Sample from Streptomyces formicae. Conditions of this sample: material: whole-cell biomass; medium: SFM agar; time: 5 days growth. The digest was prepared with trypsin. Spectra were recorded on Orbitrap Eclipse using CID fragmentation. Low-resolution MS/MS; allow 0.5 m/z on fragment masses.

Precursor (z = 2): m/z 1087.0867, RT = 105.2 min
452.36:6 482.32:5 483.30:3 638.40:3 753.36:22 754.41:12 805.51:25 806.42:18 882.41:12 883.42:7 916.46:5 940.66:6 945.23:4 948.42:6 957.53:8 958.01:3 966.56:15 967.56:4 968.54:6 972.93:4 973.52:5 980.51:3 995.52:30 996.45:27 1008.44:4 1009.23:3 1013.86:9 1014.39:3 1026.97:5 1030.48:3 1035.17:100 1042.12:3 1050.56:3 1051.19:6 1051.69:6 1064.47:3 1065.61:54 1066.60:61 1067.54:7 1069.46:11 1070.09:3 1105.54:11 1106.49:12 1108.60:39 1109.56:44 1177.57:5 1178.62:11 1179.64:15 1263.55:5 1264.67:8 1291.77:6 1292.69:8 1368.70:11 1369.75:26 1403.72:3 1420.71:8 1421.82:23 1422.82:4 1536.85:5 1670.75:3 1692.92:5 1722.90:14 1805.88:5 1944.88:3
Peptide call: [TMTpro]-FWDELLPYPPELPPR
Confidence in the match: very high, 99%
Monoisotopic mass: 2172.1580 Da
Backbone bonds with an ion: 9 of 14
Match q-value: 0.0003
From protein: Putative serine protease (KY5_1493, A0A291Q463)
Position in protein: 521-535
Organism: Streptomyces formicae
Precursor neutral mass: 2172.159 Da
Residues the ladder does not order: P9-E11, L12-R15
Peak labels:
452.36 6 b1
482.32 5 y4
483.30 3 unknown
638.40 3 b2
753.36 22 b3
754.41 12 b3+i
805.51 25 y7
806.42 18 unknown
882.41 12 b4
883.42 7 b4+i
916.46 5 unknown
940.66 6 unknown
945.23 4 unknown
948.42 6 unknown
957.53 8 unknown
958.01 3 unknown
966.56 15 unknown
967.56 4 unknown
968.54 6 y8
972.93 4 unknown
973.52 5 unknown
980.51 3 unknown
995.52 30 b5
996.45 27 unknown
1008.44 4 unknown
1009.23 3 unknown
1013.86 9 unknown
1014.39 3 unknown
1026.97 5 unknown
1030.48 3 unknown
1035.17 100 unknown
1042.12 3 unknown
1050.56 3 unknown
1051.19 6 unknown
1051.69 6 unknown
1064.47 3 unknown
1065.61 54 y9
1066.60 61 unknown
1067.54 7 unknown
1069.46 11 unknown
1070.09 3 unknown
1105.54 11 unknown
1106.49 12 unknown
1108.60 39 b6
1109.56 44 unknown
1177.57 5 a7
1178.62 11 y10
1179.64 15 unknown
1263.55 5 unknown
1264.67 8 unknown
1291.77 6 y11
1292.69 8 unknown
1368.70 11 b8
1369.75 26 unknown
1403.72 3 y12-17
1420.71 8 y12
1421.82 23 unknown
1422.82 4 unknown
1536.85 5 unknown
1670.75 3 unknown
1692.92 5 unknown
1722.90 14 unknown
1805.88 5 unknown
1944.88 3 unknown